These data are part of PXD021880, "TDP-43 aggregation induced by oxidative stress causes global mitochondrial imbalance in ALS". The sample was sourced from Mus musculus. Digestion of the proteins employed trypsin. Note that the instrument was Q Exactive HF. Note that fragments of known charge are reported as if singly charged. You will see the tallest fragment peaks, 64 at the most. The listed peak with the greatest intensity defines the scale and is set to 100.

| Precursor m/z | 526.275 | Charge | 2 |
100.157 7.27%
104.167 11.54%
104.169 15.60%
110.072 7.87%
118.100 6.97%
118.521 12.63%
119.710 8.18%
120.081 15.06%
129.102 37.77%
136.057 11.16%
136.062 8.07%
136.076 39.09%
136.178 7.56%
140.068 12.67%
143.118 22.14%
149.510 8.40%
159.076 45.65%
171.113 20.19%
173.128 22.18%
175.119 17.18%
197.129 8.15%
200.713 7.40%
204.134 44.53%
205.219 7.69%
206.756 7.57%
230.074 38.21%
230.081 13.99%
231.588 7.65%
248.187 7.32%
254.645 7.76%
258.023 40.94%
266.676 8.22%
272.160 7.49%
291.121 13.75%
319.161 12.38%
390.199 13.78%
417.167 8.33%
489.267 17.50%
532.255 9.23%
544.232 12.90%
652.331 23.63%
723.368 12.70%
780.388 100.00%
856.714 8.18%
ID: TGIGAYVAN[+0.9840]GK (very high, 99%)
Formula: C46H74N12O16; Matched intensity: 51%; Backbone bonds with an ion: 8 of 10; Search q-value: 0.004; Measured neutral mass: 1050.535 Da; Order taken from the database: T1-G2, G10-K11
Annotation: y2 +GK (204.134); y3 +N[+0.9840] (319.161); y4 +A (390.199); y5 +V (489.267); y6 +Y (652.331); y7 +A (723.368); y8 +G (780.388); b2 +TG (159.076); b3 +I (272.160); y1-H2O (129.102); internal GI-CO (143.118); internal GI (171.113); immonium Y (136.076)